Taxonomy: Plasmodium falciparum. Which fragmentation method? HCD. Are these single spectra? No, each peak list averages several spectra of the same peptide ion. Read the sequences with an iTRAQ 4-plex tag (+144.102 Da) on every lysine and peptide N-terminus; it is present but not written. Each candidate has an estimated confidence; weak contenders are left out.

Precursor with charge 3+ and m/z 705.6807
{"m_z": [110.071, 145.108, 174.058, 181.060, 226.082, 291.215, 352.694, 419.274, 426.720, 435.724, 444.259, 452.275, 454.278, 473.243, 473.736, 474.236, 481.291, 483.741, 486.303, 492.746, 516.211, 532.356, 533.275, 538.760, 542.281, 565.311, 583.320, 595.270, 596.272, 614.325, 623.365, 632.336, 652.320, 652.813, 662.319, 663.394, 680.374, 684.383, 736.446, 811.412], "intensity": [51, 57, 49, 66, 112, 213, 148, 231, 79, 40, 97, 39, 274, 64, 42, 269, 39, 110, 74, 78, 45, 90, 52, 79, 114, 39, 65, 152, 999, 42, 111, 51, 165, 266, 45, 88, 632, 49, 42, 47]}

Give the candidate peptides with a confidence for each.
DGKDQDEDLMPEYK
Match probability: 0.99

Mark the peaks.
145.108 whole tag | 291.215 y1 | 352.694 b4^2 | 454.278 y2 | 474.236 b6^2 | 538.760 b7^2 | 565.311 y3-18 | 583.320 y3 | 596.272 b8^2 | 652.813 b9^2 | 680.374 y4 | 811.412 y5

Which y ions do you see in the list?
y1, y2, y3, y4 and y5.

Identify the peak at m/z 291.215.
The signal at m/z 291.215 corresponds to y1, namely the last residue (K), charge 1+.

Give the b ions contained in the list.
b4, b6, b7, b8 and b9.